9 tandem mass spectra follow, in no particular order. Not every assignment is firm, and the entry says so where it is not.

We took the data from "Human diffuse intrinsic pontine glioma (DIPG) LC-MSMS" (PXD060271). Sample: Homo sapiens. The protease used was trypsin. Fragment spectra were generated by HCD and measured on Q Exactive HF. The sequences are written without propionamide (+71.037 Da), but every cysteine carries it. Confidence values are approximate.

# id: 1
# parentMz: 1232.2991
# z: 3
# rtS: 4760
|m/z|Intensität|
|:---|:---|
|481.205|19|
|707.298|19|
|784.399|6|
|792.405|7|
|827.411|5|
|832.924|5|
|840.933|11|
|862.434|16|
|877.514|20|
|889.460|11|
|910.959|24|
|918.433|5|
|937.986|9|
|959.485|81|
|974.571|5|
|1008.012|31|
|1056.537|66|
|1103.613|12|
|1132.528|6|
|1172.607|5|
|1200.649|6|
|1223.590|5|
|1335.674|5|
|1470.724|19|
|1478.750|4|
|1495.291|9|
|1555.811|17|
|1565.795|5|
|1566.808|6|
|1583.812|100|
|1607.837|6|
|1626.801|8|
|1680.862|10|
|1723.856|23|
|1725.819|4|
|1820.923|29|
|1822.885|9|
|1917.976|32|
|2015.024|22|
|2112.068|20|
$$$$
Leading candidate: [Acetyl]-ATEHPEPPKAELQLPPPPPPGHYGAWAAQELQAK
Estimated confidence: 90%
Close rivals: none
Labelled peaks:
481.205 b4
707.298 b6
792.405 b14++
840.933 b15++
862.434 y16++
889.460 b16++
910.959 y17++
937.986 b17++
959.485 y18++
1008.012 y19++
1056.537 y20++
1172.607 y11
1335.674 y12
1470.724 b13
1555.811 a14
1565.795 b14-H2O
1566.808 b14-H2O isotope
1583.812 b14
1607.837 y30++
1626.801 y15
1680.862 b15
1723.856 y16
1820.923 y17
1917.976 y18
2015.024 y19
2112.068 y20

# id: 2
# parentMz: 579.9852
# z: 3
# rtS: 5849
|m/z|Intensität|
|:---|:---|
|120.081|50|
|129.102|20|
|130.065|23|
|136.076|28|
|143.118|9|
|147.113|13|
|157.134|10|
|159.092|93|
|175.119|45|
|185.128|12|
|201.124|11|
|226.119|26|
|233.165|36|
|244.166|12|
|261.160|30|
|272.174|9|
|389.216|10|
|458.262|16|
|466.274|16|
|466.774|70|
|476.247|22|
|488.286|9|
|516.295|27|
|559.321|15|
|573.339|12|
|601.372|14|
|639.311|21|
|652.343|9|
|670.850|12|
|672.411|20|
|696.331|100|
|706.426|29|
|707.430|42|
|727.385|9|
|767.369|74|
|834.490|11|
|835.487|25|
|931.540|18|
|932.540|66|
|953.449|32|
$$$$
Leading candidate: IFVVAAALWAGYSVDR
Estimated confidence: 99%
Close rivals: none
Labelled peaks:
120.081 immonium F
136.076 immonium Y
157.134 internal AL-CO
159.092 immonium W
175.119 y1
185.128 internal AL
233.165 a2
261.160 b2
389.216 y3
476.247 y4
601.372 b6
639.311 y5
672.411 b7
696.331 y6
767.369 y7
953.449 y8

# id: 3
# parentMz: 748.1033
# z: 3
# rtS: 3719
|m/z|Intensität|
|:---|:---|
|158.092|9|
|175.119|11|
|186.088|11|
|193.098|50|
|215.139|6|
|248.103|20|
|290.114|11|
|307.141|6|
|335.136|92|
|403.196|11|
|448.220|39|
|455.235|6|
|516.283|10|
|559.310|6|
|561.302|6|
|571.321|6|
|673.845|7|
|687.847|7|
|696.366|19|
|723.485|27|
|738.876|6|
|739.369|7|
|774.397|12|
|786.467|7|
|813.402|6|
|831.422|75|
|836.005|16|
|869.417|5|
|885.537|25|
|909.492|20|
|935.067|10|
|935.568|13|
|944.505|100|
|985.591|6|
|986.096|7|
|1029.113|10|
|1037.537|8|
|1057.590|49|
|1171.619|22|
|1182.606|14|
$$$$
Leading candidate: NASTVVVSDKYNLKPIPLKR
Estimated confidence: 90%
Close rivals: none
Labelled peaks:
158.092 a2
175.119 y1
186.088 b2
687.847 b13-NH3++
696.366 b13++
723.485 y6
786.467 y13++
836.005 y14++
885.537 y15++
935.067 y16++
935.568 y16++ isotope
985.591 y17++
986.096 y17++ isotope
1029.113 y18++

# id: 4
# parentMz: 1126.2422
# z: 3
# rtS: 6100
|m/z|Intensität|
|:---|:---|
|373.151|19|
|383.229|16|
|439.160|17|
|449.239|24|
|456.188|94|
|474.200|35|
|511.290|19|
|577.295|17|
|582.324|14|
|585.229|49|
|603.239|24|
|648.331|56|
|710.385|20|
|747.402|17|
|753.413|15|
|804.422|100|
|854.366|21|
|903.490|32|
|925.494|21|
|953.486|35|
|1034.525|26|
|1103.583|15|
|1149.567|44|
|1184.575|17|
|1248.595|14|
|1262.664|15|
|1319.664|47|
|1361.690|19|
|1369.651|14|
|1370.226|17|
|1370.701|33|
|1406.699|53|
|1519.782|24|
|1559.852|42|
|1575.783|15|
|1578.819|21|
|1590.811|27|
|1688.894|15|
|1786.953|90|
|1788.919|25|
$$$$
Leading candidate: TSLLDNM[Oxidation]IGVGDMVLLEPLNEETFINNLKK
Estimated confidence: 35%
Close rivals: TSLLDNMIGVGDM[Oxidation]VLLEPLNEETFINNLKK (prob. 25%)
The site of the modification is ambiguous.
Labelled peaks (best match):
1559.852 y13
1575.783 b15
1688.894 y14

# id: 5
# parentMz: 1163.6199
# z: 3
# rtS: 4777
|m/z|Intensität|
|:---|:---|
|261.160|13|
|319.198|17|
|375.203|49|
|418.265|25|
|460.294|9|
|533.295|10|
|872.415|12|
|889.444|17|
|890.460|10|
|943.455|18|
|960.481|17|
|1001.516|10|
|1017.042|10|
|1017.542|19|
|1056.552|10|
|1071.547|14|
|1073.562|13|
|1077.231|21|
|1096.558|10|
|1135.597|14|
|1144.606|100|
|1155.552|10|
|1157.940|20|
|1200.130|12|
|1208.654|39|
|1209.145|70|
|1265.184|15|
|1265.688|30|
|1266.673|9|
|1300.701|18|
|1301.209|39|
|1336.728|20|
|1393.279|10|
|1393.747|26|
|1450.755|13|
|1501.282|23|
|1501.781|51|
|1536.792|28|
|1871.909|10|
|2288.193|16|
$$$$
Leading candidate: IFNITDNAAIKPGTPLYAAHFRPGQYVDVTAK
Estimated confidence: 90%
Close rivals: none
Labelled peaks:
261.160 b2
319.198 y3
375.203 b3
418.265 y4
533.295 y5
872.415 b8-NH3
889.444 b8
943.455 b9-NH3
960.481 b9
1017.042 y18++
1017.542 y18++ isotope
1056.552 b10-NH3
1073.562 b10
1135.597 y21-H2O++
1144.606 y21++
1157.940 prec-NH3+++
1200.130 y22-NH3++
1208.654 y22++
1265.184 y23++
1265.688 y23++ isotope
1300.701 y24++
1301.209 y24++ isotope
1450.755 y27++
1501.282 y28++
1501.781 y28++ isotope
1536.792 b15-NH3
2288.193 y21

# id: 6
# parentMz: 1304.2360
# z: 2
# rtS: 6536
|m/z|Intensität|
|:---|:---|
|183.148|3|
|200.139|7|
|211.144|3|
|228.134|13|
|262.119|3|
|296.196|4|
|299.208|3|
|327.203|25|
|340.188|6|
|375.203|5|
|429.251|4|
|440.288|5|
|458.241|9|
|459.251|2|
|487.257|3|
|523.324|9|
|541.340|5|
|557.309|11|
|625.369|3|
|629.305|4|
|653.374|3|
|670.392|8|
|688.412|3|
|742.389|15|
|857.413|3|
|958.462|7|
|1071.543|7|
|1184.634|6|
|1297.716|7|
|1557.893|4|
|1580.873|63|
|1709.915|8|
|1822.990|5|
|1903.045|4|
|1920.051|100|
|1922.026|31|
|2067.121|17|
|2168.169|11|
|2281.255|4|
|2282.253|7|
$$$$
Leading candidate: NLVLTFPLEPSVLLLTDLYYQR
Estimated confidence: 99%
Close rivals: none
Labelled peaks:
183.148 internal PL-CO
200.139 a2
211.144 internal PL
228.134 b2
299.208 a3
327.203 b3
340.188 internal PLE
440.288 b4
487.257 internal FPLE
523.324 b5-H2O
541.340 b5
629.305 y4
670.392 b6-H2O
742.389 y5
857.413 y6
958.462 y7
1071.543 y8
1184.634 y9
1297.716 y10
1580.873 y13
1709.915 y14
1822.990 y15
1920.051 y16
2067.121 y17
2168.169 y18
2281.255 y19
2282.253 y19 isotope

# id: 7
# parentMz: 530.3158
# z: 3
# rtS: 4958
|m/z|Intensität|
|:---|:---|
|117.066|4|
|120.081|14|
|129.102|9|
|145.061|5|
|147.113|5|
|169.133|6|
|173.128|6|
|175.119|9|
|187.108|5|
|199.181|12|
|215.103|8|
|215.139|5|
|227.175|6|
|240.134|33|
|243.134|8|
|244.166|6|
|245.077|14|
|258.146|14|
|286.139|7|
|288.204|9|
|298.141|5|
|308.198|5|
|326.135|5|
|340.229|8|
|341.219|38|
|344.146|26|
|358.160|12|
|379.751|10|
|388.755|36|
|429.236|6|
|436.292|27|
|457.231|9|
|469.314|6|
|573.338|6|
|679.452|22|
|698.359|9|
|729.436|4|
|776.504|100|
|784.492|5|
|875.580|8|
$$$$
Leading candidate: GSLLEDVVPPIKPPK
Estimated confidence: 99%
Close rivals: none
Labelled peaks:
117.066 a2
129.102 y1-H2O
145.061 b2
147.113 y1
187.108 internal DV-CO
199.181 internal LL-CO
215.103 internal DV
215.139 internal LE-CO
227.175 internal LL
240.134 b3-H2O
243.134 internal LE
244.166 y2
245.077 internal ED
258.146 b3
308.198 internal PPI
326.135 internal EDV-H2O
340.229 y6++
341.219 y3
344.146 internal EDV
358.160 internal LED
388.755 y7++
436.292 internal PPIK
457.231 internal LEDV
469.314 y4
679.452 y6
776.504 y7
875.580 y8

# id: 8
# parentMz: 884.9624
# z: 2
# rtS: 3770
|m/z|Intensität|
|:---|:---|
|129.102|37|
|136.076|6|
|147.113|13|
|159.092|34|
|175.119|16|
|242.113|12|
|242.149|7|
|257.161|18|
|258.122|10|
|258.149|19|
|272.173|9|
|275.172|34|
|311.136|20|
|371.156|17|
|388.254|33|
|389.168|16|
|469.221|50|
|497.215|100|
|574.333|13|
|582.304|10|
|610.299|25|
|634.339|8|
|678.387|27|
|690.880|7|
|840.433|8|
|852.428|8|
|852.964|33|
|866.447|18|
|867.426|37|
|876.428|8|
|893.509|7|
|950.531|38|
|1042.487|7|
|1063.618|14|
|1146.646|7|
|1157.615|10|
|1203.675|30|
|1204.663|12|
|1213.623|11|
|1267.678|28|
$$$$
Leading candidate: GTTEIGM[Oxidation]IGSKPFSTVK
Estimated confidence: 90%
Close rivals: none
Labelled peaks:
129.102 y1-H2O
147.113 y1
242.113 b3-H2O
371.156 b4-H2O
389.168 b4
634.339 y12++
678.387 y6
690.880 y13++
852.964 prec-CH4SO++
876.428 b9
893.509 y8
950.531 y9
1063.618 y10
1203.675 y12-CH4SO
1267.678 y12

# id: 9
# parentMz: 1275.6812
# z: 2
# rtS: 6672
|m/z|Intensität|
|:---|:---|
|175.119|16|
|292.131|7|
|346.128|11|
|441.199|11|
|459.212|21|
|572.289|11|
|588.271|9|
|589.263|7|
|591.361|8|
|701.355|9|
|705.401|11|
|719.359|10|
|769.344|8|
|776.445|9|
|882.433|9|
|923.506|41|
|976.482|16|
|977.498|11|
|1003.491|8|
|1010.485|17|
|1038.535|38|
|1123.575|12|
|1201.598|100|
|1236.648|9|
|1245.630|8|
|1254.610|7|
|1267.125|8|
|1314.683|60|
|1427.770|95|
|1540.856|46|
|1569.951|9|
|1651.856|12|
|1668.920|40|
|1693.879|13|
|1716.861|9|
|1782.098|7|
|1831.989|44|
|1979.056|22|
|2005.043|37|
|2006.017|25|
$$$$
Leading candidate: LSEELFYQILIYDFANFGVLR
Estimated confidence: 90%
Close rivals: none
Labelled peaks:
175.119 y1
292.131 internal YQ
441.199 b4-H2O
459.212 b4
572.289 b5
591.361 y5
701.355 b6-H2O
705.401 y6
719.359 b6
776.445 y7
882.433 b7
923.506 y8
1010.485 b8
1038.535 y9
1123.575 b9
1201.598 y10
1236.648 b10
1314.683 y11
1427.770 y12
1540.856 y13
1651.856 y14-NH3
1668.920 y14
1831.989 y15
1979.056 y16